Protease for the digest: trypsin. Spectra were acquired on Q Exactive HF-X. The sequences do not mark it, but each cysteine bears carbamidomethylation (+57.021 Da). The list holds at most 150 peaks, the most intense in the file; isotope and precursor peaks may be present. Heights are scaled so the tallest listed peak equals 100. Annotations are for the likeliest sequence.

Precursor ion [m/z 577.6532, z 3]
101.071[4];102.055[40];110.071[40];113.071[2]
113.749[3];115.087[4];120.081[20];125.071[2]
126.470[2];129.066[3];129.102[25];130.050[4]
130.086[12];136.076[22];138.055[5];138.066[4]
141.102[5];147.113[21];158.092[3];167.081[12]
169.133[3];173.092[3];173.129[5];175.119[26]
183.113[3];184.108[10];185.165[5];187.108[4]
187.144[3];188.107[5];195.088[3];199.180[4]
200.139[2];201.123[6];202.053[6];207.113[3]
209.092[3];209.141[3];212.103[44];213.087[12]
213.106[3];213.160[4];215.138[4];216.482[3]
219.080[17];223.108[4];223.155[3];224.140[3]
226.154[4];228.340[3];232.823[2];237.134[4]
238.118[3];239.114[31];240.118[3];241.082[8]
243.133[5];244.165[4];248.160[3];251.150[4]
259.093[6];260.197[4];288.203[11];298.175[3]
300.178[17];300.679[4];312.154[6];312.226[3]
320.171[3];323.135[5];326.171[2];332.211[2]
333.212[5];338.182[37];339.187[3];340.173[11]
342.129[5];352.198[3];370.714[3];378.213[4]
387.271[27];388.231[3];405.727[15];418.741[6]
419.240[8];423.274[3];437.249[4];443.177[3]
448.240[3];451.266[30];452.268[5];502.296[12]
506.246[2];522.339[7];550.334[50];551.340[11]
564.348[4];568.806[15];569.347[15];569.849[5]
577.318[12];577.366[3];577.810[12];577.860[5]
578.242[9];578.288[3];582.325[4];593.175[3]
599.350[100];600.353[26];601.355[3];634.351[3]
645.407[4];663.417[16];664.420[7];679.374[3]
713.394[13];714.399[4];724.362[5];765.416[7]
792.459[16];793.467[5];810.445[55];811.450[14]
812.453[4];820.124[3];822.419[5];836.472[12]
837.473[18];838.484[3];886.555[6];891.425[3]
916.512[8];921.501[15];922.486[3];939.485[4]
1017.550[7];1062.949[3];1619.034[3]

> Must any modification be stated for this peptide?
No modification to report.

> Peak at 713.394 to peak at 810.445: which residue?
Delta = 97.051; match: proline (P) (residue mass 97.053).

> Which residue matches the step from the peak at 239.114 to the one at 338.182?
Between the peaks lies a gap of 99.068, matching valine (V), for which the residue mass is 99.068.

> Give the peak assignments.
102.055 → immonium E
110.071 → immonium H
158.092 → y1-NH3
175.119 → y1
184.108 → internal PN-CO
185.165 → internal VL-CO
209.141 → internal HV-CO
212.103 → internal PN
213.087 → internal PD
213.106 → internal PN iso1
213.160 → internal VL
215.138 → internal LE-CO
237.134 → internal HV
239.114 → b2
240.118 → b2 iso1
241.082 → internal EE-H2O
243.133 → internal LE
259.093 → internal EE
288.203 → y2
300.178 → y5++
300.679 → y5++ iso1
312.154 → internal PDV
312.226 → internal VLV
320.171 → b3-H2O
332.211 → b6++
338.182 → b3
339.187 → b3 iso1
387.271 → y3
405.727 → y7++
423.274 → a4
451.266 → b4
452.268 → b4 iso1
502.296 → y4
522.339 → a5
550.334 → b5
551.340 → b5 iso1
582.325 → y5-NH3
599.350 → y5
600.353 → y5 iso1
601.355 → y5 iso2
645.407 → b6-H2O
663.417 → b6
664.420 → b6 iso1
713.394 → y6
714.399 → y6 iso1
792.459 → b7
793.467 → b7 iso1
810.445 → y7
811.450 → y7 iso1
812.453 → y7 iso2
921.501 → b8
939.485 → y8

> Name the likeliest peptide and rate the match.
THVLVLEEPNPDVLR (secure)

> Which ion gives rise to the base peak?
The peak at m/z 599.350 is y5: the last 5 residues (PDVLR), charge 1+.

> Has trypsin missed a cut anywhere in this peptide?
Zero.

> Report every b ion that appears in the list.
b2, b3, b4, b5, b6, b7 and b8.